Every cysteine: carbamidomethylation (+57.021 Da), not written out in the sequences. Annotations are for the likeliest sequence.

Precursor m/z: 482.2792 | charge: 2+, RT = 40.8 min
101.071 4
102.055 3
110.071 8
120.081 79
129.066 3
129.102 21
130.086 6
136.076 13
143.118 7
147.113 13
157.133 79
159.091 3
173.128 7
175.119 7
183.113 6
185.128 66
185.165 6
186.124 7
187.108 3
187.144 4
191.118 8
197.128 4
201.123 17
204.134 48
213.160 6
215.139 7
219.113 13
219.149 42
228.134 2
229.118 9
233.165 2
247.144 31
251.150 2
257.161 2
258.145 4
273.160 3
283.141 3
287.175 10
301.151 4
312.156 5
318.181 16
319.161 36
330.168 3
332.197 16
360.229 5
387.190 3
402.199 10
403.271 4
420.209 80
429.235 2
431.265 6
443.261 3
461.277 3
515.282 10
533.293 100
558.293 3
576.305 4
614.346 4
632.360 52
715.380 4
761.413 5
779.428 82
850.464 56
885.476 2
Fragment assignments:
- 147.113: y1
- 204.134: y2
- 319.161: y3
- 420.209: y4
- 533.293: y5
- 632.360: y6
- 779.428: y7
- 850.464: y8
- 185.128: b2
- 332.197: b3
- 431.265: b4
- 129.102: y1-H2O
- 130.086: y1-NH3
- 186.124: y2-H2O
- 187.108: y2-NH3
- 301.151: y3-H2O
- 402.199: y4-H2O
- 515.282: y5-H2O
- 258.145: y5-H2O^2
- 614.346: y6-H2O
- 761.413: y7-H2O
- 157.133: a2
- 403.271: a4
- 185.165: VL-CO internal
- 187.144: LT-CO internal
- 191.118: AF-CO internal
- 197.128: LT-H2O internal
- 213.160: VL internal
- 215.139: LT internal
- 219.113: AF internal
- 219.149: FV-CO internal
- 247.144: FV internal
- 312.156: LTD-H2O internal
- 318.181: AFV internal
- 330.168: LTD internal
- 360.229: FVL internal
- 387.190: LTDG internal
- 429.235: VLTD internal
- 461.277: FVLT internal
- 120.081: imm. F
Interpretation: IAFVLTDGK
Conf.: 99%
Intensity explained: 88%; Cleavages seen: 8 of 8; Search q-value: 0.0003; Precursor neutral mass: 962.544 Da; Residues the ladder does not order: none

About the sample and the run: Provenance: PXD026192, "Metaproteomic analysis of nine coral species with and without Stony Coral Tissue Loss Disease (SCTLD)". The sample: organism: Dichocoenia stokesii; material: coral nubbin (tissue with skeleton). Digestion enzyme: trypsin. Spectrometer: Orbitrap Fusion Lumos.